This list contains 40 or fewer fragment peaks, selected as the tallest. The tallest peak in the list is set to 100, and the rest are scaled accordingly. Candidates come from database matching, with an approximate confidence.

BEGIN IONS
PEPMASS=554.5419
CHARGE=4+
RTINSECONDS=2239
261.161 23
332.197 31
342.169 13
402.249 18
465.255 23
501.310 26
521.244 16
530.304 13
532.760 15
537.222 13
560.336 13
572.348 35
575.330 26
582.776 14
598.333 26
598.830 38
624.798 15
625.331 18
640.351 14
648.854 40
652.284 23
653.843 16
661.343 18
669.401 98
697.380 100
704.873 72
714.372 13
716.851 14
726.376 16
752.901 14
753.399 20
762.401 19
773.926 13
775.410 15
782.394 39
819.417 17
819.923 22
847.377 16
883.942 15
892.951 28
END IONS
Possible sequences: {"ALFVFDEPTTGLHFHDIKK": "highly likely, 90%"}
Mods: none | Formula: C105H155N25O28 | Mass error: -4.0 ppm | Explained intensity: 35% | Bonds covered: 6 of 18 | Measured neutral mass: 2214.138 Da | Order taken from the database: A1-F3, D6-E7, T10-K19
Fragment assignments: y10 2+ at 598.333, y11 2+ at 648.854, y12 2+ at 697.380, y12 3+ at 465.255, y14 2+ at 819.417, y15 2+ at 892.951, b3 at 332.197, y11-NH3 2+ at 640.351, y13-H2O 2+ at 752.901, y13-NH3 2+ at 753.399, y15-H2O 2+ at 883.942, internal HFHD at 537.222, y14 2+ 13C at 819.923

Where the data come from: Species: Flavobacterium sp. F52. Cultures harvested at mid-late growth, lysed by boiling in LDS buffer, single SDS-PAGE gel band excised, reduced/alkylated, trypsin digested; nanoLC-ESI-MS/MS on Orbitrap Fusion, 60 min gradient, 25 cm column; MaxQuant LFQ. The sample: material: whole cells; medium: minimal A medium with glucose. The peptides come from proteins digested with trypsin. These spectra were measured on Orbitrap Fusion.